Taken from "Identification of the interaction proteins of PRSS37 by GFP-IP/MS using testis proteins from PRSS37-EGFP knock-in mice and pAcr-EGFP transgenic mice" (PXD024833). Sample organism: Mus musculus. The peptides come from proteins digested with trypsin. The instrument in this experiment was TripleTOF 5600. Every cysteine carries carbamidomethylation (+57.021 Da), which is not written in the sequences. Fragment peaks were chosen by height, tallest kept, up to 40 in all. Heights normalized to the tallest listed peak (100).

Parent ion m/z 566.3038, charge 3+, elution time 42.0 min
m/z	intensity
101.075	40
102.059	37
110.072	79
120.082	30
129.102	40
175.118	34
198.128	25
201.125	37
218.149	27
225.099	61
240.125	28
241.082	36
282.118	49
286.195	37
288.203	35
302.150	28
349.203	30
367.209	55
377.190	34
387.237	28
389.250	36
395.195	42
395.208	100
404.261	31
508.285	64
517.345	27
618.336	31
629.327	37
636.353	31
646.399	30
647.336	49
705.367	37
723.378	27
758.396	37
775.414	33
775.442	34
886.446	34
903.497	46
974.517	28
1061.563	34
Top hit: HSGLLQSAQEELTRK - 0.99
Matched intensity: 63%
Bond coverage: 11 of 14
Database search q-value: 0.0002
Neutral mass: 1695.890 Da
Order not fixed by the main ion series: H1-S2, T13-K15
Peaks accounted for:
  110.072 imm. H
  129.102 y1-18
  225.099 b2
  282.118 b3
  367.209 a4
  377.190 b4-18
  387.237 y3-17
  395.208 b4
  404.261 y3
  508.285 b5
  517.345 y4
  618.336 b6-18
  636.353 b6
  646.399 y5
  647.336 b12^2
  705.367 b7-18
  723.378 b7
  758.396 y6-17
  775.442 y6
  886.446 y7-17
  903.497 y7
  974.517 y8
  1061.563 y9